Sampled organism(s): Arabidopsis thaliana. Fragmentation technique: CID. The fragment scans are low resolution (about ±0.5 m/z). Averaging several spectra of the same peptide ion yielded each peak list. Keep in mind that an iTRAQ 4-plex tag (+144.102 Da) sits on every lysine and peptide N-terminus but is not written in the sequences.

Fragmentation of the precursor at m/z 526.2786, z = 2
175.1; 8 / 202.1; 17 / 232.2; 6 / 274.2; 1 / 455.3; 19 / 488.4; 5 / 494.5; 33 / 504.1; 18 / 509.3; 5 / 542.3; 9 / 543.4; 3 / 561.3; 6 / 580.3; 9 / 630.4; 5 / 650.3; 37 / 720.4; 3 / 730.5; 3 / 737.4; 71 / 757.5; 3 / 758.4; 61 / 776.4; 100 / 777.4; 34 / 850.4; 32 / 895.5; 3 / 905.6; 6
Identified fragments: 175.1 = y1 +R, 650.3 = y6, 737.4 = y7 +S, 850.4 = y8 +L, 202.1 = b1 +G, 776.4 = b7, 561.3 = y5-H2O, 720.4 = y7-NH3, 455.3 = b4-H2O, 542.3 = b5-H2O, 630.4 = b6-NH3, 758.4 = b7-H2O, 543.4 = b5-H2O 13C, 777.4 = b7 13C
Candidate: GLSASSETR
Est. probability: 0.99
PTMs: only the fixed ones
Molecular formula: C39[13C]3H74N13[15N]O17
Theoretical neutral mass: 1050.5427 Da
Explained intensity: 81%
From protein: Probable plastid-lipid-associated protein 2, chloroplastic (PAP2, O49629)
Protein positions: 100-108
Species: Arabidopsis thaliana
Order taken from the database: A4-E7